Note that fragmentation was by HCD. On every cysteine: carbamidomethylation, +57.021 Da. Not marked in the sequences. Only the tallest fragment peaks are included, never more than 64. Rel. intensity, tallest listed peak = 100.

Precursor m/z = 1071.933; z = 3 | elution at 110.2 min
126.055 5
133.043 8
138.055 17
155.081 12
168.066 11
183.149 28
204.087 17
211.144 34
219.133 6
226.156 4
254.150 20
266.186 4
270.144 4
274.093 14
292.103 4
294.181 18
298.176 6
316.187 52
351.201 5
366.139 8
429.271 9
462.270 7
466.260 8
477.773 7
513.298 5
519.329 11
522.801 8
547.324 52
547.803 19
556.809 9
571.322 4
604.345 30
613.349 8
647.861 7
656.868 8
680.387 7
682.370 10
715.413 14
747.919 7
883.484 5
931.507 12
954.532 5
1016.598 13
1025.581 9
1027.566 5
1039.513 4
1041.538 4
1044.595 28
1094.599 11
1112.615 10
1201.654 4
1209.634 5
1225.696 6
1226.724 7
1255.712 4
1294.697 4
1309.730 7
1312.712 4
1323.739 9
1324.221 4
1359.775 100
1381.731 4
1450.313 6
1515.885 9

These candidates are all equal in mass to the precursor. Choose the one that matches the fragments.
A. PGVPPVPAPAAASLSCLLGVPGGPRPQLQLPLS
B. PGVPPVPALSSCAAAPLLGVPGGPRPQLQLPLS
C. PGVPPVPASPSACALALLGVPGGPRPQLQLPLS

Best fit: A
Totals of matched b and y ions: 17 for A, 11 for B and 11 for C.

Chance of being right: 0.99
Fragment annotation:
m/z 133.04: imm C(cam)
m/z 155.08: b2
m/z 183.15: internal LP-28
m/z 211.14: internal LP
m/z 219.13: y2
m/z 226.16: a3
m/z 254.15: b3
m/z 294.18: internal VPP
m/z 298.18: y3-18
m/z 316.19: y3
m/z 351.20: b4
m/z 429.27: y4
m/z 462.27: internal PPVPA
m/z 519.33: a6
m/z 547.32: b6
m/z 680.39: y13(2+)
m/z 715.41: b8
m/z 954.53: b11
m/z 1025.58: b12
m/z 1094.60: b13-18
m/z 1112.62: b13
m/z 1201.65: y24(2+)
m/z 1225.70: b14
m/z 1294.70: b15-18
m/z 1312.71: b15
m/z 1359.78: y13
m/z 1515.89: y15